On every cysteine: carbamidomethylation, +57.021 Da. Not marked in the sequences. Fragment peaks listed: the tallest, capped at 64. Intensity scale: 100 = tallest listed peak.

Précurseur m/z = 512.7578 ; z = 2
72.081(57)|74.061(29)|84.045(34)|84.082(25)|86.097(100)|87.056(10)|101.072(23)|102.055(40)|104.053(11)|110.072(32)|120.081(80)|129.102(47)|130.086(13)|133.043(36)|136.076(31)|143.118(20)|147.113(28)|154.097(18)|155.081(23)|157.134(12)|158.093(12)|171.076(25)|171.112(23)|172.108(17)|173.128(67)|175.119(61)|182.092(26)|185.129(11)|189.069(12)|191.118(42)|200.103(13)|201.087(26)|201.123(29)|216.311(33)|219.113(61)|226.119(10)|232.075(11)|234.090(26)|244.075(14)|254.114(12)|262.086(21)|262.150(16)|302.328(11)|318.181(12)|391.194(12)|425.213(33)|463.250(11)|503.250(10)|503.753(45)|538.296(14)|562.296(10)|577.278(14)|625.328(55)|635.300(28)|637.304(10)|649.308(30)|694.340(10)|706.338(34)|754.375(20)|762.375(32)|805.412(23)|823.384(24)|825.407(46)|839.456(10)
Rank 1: QAAESIYSR
ID confidence: 0.99
Modified residues: none | Elemental formula: C43H69N13O16 | Mass error: +2.5 ppm | Explained intensity: 35% | Bonds covered: 7 of 8 | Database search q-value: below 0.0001 | From protein: Dynein heavy chain (QR46_1326, A0A132NY92) | Organism: Giardia duodenalis | Observed mass: 1023.501 Da
Peak labels: y1+ at 175.119; y2+ at 262.150; y3+ at 425.213; y4+ at 538.296; y5+ at 625.328; y6+ at 754.375; y7+ at 825.407; b2+ at 200.103; y1-NH3+ at 158.093; b2-H2O+ at 182.092; b3-NH3+ at 254.114; a1+ at 101.072; a2+ at 172.108; parent-H2O++ at 503.753; Imm-E-H2O at 84.045; Imm-L/I at 86.097; Imm-E at 102.055; Imm-Y at 136.076
Looks chimeric with: FAVAGDSQTK, charge 2, m/z 512.26; its peaks: y1+ at 147.113; b2+ at 219.113; b3+ at 318.181; y4+ at 463.250; y6+ at 635.300; y7+ at 706.338

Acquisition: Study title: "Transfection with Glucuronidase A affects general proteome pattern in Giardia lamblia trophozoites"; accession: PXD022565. Species sampled: Giardia duodenalis assemblage B. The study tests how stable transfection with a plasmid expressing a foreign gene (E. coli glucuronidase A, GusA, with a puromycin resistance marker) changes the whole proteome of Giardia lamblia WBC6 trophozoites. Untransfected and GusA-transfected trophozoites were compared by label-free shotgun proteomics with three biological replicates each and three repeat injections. Trophozoite pellets lysed in 8 M urea, reduced, alkylated, acetone precipitated, trypsin digested; 500 ng injected in triplicate on EASY-nLC 1000 C18 60 min gradient, Q Exactive HF, top-15 data-dependent acquisition. Sample details: strain: WBC6; material: trophozoites; genotype: wild type (untransfected); medium: modified TYI-S-33. Digest: trypsin. Instrument: Q Exactive HF; fragmentation: HCD.